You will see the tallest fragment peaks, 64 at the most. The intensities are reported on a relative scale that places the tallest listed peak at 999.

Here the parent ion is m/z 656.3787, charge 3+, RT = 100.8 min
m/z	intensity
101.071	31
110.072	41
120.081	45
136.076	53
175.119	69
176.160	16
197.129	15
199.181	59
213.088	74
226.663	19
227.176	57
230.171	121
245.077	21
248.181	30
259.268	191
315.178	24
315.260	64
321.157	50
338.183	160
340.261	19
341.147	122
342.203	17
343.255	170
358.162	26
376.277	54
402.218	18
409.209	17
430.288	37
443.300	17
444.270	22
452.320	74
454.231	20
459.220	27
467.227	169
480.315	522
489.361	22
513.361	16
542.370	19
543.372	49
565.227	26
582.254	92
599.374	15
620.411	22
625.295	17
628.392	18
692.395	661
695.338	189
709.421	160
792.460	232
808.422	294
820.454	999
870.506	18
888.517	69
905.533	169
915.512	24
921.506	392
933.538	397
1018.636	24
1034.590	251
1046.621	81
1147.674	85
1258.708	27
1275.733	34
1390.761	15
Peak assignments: b5 at 820.454 | b4 at 692.395 | b2 at 480.315 | b6 at 933.538 | y7 at 921.506 | y6 at 808.422 | y8 at 1034.590 | a5 at 792.460 | y5 at 695.338 | b1 at 343.255 | y3 at 467.227 | y2 at 338.183 | int(PDQ) at 341.147 | tag ion at 230.171 | y4 at 582.254 | y9 at 1147.674 | b7 at 1046.621 | a2 at 452.320 | int(PD) at 213.088 | y1 at 175.119 | a1 at 315.260 | int(LL-28) at 199.181 | int(LL) at 227.176 | Imm-Y at 136.076 | y2-17 at 321.157 | Imm-H at 110.072 | y10 at 1275.733 | Imm-Q at 101.071 | y10-17 at 1258.708 | int(IDE) at 358.162 | y4-17 at 565.227 | int(DE) at 245.077 | int(PDQL) at 454.231 | int(LLL) at 340.261 | b5-17(2+) at 402.218 | int(LID) at 342.203 | y11 at 1390.761
Best hit: [+229.1629]-IHPDQLLLLIDEYR - near certain, 99%
Molecular formula: C88[13C]4H148N21[15N]O25
Precursor error: +2.6 ppm
Explained intensity: 83%
Bond coverage: 13 of 13
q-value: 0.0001
Neutral mass: 1966.114 Da
Stretches of unproven order: none

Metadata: Species sampled: Bacillus subtilis PY79. Sample details: strain: PY79; material: mature spores; extract: high pH reversed-phase peptide fraction; fraction: 5. Proteolysis was carried out with trypsin. Note that the instrument was Orbitrap Fusion.